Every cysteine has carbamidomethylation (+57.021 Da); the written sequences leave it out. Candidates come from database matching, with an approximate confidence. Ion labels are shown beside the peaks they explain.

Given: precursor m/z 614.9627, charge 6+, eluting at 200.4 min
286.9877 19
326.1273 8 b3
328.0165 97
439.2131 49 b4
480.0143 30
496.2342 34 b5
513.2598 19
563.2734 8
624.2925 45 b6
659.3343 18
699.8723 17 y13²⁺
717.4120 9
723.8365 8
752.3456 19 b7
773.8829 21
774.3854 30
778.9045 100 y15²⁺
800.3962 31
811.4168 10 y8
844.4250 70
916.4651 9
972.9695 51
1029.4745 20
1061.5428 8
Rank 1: HGMLGQQSETDQAATAINQM[+15.9949]SATVHHIAQHAGATR (low); else HGMLGQQSETDQAATAINEMTATVHHIAQHAGATR as its M+1 isotope (very low)
More than one peptide fits the precursor and some of the fragments.

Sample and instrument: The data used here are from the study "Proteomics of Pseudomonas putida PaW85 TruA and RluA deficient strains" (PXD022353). The sample originates from Pseudomonas putida KT2440. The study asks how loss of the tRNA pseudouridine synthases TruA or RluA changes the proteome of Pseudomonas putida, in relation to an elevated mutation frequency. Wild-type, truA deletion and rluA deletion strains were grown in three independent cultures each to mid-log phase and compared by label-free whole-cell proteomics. The sample was digested using trypsin. The instrument in this experiment was LTQ Orbitrap XL.